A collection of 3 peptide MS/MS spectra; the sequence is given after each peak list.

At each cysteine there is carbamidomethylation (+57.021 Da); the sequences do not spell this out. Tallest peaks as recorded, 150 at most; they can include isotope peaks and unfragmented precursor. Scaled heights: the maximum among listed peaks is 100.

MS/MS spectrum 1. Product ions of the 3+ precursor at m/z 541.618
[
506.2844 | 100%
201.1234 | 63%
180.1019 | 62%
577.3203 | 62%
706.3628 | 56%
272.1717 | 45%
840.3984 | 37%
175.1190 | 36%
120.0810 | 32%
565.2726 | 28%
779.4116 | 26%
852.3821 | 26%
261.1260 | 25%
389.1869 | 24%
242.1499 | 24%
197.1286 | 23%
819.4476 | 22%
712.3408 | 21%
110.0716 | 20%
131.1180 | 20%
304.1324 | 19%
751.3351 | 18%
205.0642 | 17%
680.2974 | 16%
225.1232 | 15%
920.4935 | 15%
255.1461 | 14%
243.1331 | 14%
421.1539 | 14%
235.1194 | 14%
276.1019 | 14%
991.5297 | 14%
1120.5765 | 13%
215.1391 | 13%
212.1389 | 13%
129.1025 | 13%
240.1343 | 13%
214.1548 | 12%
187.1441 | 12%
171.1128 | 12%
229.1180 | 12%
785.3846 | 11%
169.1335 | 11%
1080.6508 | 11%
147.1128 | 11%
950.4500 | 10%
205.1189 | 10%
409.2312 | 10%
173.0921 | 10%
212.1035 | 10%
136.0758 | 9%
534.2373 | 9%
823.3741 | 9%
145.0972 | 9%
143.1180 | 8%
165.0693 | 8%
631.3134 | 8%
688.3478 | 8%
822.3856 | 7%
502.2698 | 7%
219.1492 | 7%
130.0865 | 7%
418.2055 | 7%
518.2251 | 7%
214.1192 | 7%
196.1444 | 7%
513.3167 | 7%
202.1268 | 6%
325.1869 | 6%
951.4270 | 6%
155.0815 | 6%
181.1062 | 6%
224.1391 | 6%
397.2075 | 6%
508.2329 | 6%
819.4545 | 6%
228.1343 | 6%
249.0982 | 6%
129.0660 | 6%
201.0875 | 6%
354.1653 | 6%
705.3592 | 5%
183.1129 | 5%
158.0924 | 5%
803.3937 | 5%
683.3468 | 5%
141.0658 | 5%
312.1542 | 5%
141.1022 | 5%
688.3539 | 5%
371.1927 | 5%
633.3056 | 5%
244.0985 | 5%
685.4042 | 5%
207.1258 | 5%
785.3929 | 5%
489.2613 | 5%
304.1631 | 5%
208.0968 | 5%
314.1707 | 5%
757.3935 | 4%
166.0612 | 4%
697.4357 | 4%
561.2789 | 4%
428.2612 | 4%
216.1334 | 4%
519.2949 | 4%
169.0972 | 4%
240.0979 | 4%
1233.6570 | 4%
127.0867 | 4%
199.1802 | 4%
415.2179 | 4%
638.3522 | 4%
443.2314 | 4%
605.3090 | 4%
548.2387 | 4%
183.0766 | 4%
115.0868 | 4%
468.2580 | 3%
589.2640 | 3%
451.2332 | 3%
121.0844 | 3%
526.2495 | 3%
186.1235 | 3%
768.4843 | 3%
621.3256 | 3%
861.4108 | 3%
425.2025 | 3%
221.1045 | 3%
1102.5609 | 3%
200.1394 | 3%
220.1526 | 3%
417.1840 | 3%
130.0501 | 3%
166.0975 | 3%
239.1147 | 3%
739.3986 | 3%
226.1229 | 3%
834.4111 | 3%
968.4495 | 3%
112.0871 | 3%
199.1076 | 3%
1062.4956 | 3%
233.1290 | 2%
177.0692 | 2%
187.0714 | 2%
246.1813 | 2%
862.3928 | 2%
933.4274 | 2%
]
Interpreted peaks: y(4) 506.2844, y(5) 577.3203, y(6) 706.3628, y(2) 272.1717, y(1) 175.1190, b(2) 261.1260, b(3) 389.1869, b(2)-CH4SO 197.1286, y(7) 819.4476, immonium H 110.0716, y(8) 920.4935, y(2)-NH3 255.1461, y(9) 991.5297, y(10) 1120.5765, b(7)-H2O 785.3846, y(3)(2+) 205.1189, y(3) 409.2312, b(5) 631.3134, b(4) 502.2698, M(+15.99)QLE internal 518.2251, b(3)-CH4SO 325.1869, y(1)-NH3 158.0924, b(7) 803.3937, y(6)-H2O 688.3539, QLE internal 371.1927, y(4)-NH3 489.2613, LEA internal 314.1707, y(11) 1233.6570, LEAT internal 415.2179, b(6)-CH4SO 638.3522, y(10)-H2O 1102.5609, b(7)-CH4SO 739.3986, immonium R-NH3 112.0871, a(2) 233.1290
ID: IM(+15.99)QLEATLEAPHPR with an M+1 precursor
Posterior probability: 99%
Neutral mass: 1621.832 Da (M+1 peak)
Residues whose order the peaks leave open: I1-M2

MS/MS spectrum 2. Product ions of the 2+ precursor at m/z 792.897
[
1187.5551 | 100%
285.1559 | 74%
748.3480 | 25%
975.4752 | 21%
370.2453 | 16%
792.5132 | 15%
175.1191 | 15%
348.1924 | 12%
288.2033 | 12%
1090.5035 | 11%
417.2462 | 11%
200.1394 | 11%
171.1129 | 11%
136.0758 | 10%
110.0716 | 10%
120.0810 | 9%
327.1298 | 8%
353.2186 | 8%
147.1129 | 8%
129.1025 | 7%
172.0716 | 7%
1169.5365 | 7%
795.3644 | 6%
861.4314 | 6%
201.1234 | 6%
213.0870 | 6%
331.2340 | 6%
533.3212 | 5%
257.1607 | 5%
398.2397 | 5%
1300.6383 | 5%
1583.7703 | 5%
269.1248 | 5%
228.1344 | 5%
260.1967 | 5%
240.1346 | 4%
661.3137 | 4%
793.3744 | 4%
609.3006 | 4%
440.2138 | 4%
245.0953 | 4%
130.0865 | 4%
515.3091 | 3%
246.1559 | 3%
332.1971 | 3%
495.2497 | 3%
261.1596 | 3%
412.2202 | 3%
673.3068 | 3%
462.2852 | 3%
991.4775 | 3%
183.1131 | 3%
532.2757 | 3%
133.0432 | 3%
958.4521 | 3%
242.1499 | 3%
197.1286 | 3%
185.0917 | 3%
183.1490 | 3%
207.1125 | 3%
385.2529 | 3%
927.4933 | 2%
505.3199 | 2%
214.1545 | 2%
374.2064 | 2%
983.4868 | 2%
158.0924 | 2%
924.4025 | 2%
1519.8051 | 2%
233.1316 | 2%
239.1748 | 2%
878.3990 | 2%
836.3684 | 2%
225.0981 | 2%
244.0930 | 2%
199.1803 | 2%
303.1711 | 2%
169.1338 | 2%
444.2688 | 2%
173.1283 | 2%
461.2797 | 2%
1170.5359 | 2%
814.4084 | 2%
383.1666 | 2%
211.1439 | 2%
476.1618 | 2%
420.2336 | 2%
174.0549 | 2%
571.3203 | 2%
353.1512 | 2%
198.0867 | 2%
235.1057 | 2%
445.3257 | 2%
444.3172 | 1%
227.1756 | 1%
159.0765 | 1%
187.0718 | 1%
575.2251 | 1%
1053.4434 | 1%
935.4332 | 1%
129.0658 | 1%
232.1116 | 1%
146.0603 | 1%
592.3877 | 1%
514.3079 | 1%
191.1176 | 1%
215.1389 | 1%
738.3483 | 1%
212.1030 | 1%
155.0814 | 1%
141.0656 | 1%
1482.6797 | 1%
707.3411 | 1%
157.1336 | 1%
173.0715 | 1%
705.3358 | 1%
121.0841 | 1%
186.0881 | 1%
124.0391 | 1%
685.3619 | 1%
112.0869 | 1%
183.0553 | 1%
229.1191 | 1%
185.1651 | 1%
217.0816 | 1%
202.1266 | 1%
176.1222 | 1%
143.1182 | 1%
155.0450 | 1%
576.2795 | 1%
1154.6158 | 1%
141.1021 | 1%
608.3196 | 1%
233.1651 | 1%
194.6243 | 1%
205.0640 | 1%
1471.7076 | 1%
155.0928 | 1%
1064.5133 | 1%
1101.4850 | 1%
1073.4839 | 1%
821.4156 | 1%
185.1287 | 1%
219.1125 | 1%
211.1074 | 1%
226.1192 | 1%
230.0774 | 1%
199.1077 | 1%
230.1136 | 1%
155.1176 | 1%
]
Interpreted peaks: y(10) 1187.5551, b(3) 285.1559, y(6) 748.3480, y(8) 975.4752, a(4) 370.2453, y(1) 175.1191, y(2) 288.2033, y(9) 1090.5035, y(3) 417.2462, NL-CO internal 200.1394, b(2) 171.1129, PDN internal 327.1298, GN internal 172.0716, y(10)-H2O 1169.5365, y(7) 861.4314, IS internal 201.1234, PD internal 213.0870, a(3) 257.1607, b(4) 398.2397, y(11) 1300.6383, NL internal 228.1344, y(5) 661.3137, NLPD internal 440.2138, IS-H2O internal 183.1131, y(4) 532.2757, y(8)-NH3 958.4521, PD-CO internal 185.0917, LP-CO internal 183.1490, y(1)-NH3 158.0924, IS-CO internal 173.1283, y(10)-H2O iso1 1170.5359, LP internal 211.1439, b(7)-NH3 707.3411, immonium R-NH3 112.0869, SE internal 217.0816, IS internal iso1 202.1266, y(1) iso1 176.1222, a(2) 143.1182, y(13) 1471.7076, y(9)-NH3 1073.4839, DN internal 230.0774
ID: IGNLPDNISEDELR
Posterior probability: 99%
Neutral mass: 1583.779 Da
Residues whose order the peaks leave open: none

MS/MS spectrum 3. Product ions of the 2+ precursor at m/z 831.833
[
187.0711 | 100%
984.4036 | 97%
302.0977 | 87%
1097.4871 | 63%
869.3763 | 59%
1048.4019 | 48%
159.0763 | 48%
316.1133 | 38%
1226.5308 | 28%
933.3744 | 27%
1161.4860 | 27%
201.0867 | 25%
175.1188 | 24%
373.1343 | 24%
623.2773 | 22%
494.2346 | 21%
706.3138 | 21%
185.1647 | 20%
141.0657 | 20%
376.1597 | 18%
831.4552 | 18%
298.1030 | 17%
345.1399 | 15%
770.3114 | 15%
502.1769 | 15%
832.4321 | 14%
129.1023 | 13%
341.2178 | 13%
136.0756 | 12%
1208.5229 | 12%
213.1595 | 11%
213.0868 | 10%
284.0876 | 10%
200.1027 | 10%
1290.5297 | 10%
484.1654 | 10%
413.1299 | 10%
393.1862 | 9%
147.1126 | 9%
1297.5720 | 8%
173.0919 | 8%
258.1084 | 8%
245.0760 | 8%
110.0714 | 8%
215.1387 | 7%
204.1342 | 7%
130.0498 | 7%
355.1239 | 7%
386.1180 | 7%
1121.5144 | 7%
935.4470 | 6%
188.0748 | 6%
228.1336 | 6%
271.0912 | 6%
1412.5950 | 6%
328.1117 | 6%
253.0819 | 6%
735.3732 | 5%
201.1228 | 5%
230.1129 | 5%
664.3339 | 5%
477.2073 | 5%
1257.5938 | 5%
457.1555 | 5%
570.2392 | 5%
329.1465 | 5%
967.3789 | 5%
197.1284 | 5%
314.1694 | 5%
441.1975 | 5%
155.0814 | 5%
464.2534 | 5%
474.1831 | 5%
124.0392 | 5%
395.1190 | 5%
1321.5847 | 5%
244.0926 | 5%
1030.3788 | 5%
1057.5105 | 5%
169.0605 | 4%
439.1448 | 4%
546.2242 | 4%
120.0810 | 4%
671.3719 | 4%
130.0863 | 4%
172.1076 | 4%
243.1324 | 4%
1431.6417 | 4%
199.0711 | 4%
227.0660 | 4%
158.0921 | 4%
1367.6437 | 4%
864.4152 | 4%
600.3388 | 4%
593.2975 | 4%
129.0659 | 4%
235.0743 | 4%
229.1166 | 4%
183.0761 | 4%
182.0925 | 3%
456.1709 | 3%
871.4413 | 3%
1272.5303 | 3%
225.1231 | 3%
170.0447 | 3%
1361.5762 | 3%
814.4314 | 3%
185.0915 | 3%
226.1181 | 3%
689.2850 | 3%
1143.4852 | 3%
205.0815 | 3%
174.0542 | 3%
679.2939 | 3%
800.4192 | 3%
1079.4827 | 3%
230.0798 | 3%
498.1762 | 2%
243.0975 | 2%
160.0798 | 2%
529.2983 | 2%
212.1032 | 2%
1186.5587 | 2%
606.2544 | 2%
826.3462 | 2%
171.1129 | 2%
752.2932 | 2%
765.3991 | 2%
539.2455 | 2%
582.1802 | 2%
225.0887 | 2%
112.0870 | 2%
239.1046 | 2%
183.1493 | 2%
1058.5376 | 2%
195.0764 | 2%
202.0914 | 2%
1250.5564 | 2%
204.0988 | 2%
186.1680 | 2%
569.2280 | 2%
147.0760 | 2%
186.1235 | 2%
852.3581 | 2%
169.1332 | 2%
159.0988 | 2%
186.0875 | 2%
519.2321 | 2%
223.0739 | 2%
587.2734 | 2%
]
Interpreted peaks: b(2) 187.0711, y(7)-CH4SO 984.4036, b(3) 302.0977, y(8)-CH4SO 1097.4871, y(6)-CH4SO 869.3763, y(7) 1048.4019, a(2) 159.0763, EDA internal 316.1133, y(9)-CH4SO 1226.5308, y(6) 933.3744, y(8) 1161.4860, AE internal 201.0867, y(1) 175.1188, b(4) 373.1343, y(4) 623.2773, y(3) 494.2346, y(5)-CH4SO 706.3138, y(2)-NH3 376.1597, EDA-H2O internal 298.1030, a(4) 345.1399, y(5) 770.3114, b(5) 502.1769, immonium Y 136.0756, b(3)-H2O 284.0876, y(9) 1290.5297, b(5)-H2O 484.1654, y(2) 393.1862, y(10)-CH4SO 1297.5720, AE-CO internal 173.0919, ED internal 245.0760, EI-CO internal 215.1387, b(4)-H2O 355.1239, b(2) iso1 188.0748, y(11)-CH4SO 1412.5950, ID-CO internal 201.1228, y(3)-NH3 477.2073, AEI internal 314.1694, a(5) 474.1831, b(2)-H2O 169.0605, EI internal 243.1324, ED-H2O internal 227.0660, y(1)-NH3 158.0921, ID internal 229.1166, AE-H2O internal 183.0761, EI-H2O internal 225.1231, y(10) 1361.5762, y(8)-H2O 1143.4852, a(2) iso1 160.0798, y(4)-NH3 606.2544, immonium R-NH3 112.0870, AE internal iso1 202.0914
ID: GEDAEIDYM(+15.99)ETW(+31.99)R
Posterior probability: 90%
Source protein: Aldo-keto reductase AKR2E4-like (LOC118274800, A0A2H1V815)
Residues: 128-140
Neutral mass: 1661.651 Da
Residues whose order the peaks leave open: G1-E2

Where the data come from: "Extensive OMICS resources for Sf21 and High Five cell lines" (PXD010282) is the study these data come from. Species listed for the study: Spodoptera frugiperda and Trichoplusia ni. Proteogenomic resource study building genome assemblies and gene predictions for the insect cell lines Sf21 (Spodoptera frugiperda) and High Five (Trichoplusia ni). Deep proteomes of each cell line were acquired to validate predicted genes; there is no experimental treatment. The protease here was trypsin. The peak lists were processed by MaxQuant, which moves fragments of known charge to their 1+ m/z.